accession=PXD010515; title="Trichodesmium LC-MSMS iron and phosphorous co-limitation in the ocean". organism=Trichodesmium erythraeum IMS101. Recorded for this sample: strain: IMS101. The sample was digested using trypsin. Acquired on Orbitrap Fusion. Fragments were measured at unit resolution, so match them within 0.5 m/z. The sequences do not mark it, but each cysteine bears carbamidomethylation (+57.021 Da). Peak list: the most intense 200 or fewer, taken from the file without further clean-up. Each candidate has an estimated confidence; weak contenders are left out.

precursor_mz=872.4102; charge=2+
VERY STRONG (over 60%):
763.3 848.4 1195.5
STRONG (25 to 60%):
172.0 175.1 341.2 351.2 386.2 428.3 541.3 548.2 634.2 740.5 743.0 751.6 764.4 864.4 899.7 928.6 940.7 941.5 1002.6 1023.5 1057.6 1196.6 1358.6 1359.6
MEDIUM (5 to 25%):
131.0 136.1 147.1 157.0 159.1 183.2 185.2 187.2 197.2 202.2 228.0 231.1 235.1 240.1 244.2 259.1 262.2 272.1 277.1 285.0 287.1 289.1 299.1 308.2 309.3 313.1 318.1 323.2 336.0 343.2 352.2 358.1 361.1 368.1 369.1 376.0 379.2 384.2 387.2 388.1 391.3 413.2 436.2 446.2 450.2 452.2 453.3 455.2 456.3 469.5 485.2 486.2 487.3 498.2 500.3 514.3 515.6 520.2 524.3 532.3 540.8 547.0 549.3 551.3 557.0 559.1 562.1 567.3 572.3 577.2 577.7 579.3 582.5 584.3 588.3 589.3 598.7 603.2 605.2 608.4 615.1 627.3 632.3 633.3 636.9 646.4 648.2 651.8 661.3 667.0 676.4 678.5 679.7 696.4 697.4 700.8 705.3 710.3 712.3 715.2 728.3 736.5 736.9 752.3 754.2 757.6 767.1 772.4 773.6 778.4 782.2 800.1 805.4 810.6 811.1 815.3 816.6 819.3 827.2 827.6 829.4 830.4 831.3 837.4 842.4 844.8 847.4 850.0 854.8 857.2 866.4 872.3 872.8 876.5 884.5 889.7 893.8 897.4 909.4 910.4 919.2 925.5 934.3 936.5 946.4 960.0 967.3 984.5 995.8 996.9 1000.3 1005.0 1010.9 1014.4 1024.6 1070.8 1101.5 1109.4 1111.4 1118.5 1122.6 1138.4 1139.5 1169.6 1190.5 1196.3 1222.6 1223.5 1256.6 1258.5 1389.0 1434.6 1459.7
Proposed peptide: GNLTYGDFLSQCVNR
Match confidence: confident, 99%
Runners-up: none found
Modified residues: only the fixed ones | Formula: C74H114N22O25S | Precursor error: +0.7 ppm | Intensity explained: 18% | Backbone bonds with an ion: 12 of 14 | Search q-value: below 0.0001 | Protein: Nuclease SbcCD subunit C (Tery_1931, Q113Y8) | Location: 66-80 | Taxon: Trichodesmium erythraeum | Neutral mass: 1742.806 Da | Order not shown by the fragments: G1-N2, C12-V13
What each peak is:
175.1 y1
289.1 y2
548.2 y4
676.4 y5
763.3 y6
876.5 y7
1023.5 y8
1138.4 y9
1195.5 y10
1358.6 y11
1459.7 y12
172.0 b2
285.0 b3
386.2 b4
272.1 y2-NH3
368.1 b4-H2O
532.3 b5-NH3
588.3 b6-H2O
358.1 a4
136.1 immonium Y
764.4 y6 M+1
1024.6 y8 M+1
1139.5 y9 M+1